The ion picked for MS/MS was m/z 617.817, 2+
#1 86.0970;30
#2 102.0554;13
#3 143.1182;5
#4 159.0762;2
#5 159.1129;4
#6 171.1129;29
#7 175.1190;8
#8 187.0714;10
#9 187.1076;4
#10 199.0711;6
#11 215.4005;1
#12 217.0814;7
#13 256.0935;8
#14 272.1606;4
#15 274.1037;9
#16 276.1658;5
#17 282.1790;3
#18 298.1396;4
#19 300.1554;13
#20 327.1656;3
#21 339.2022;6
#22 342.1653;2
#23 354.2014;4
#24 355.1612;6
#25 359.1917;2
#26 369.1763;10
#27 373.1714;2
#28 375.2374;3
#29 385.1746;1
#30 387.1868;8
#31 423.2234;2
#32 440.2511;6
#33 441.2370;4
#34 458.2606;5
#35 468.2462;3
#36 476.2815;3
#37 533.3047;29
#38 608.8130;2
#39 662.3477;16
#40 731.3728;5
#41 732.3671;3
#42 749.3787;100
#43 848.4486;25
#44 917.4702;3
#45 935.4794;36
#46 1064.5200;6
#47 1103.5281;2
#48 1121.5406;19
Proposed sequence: LGESVSEGTVTR
Match confidence: 0.99
Modifications: none
Elemental formula: C50H87N15O21
Backbone bonds with an ion: 11 of 11
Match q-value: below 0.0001
Protein: Dihydrolipoamide acetyltransferase component of pyruvate dehydrogenase complex (sucB, Q0RFF3)
Measured neutral mass: 1233.619 Da
Order not shown by the fragments: none
Ion assignments:
749.3787 y7
935.4794 y9
86.0970 imm L/I
533.3047 y5
171.1129 b2
848.4486 y8
1121.5406 y11
662.3477 y6
300.1554 b3
102.0554 imm E
187.0714 GE internal
369.1763 b4-H2O
274.1037 GES internal
387.1868 b4
175.1190 y1
256.0935 GES-H2O internal
217.0814 ES internal
199.0711 ES-H2O internal
1064.5200 y10
143.1182 a2
276.1658 y2
731.3728 y7-H2O
159.1129 SV-CO internal
187.1076 SV internal
272.1606 a3
468.2462 y9^2
375.2374 y3
476.2815 y4
917.4702 y9-H2O
1103.5281 y11-H2O
359.1917 a4
373.1714 GESV internal
159.0762 GT internal
608.8130 precursor-H2O^2

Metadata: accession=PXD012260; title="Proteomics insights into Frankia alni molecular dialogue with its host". The sample was prepared from Frankia alni ACN14a. Sample details: strain: ACN14a. Digestion: trypsin. What were the spectra measured on? Q Exactive.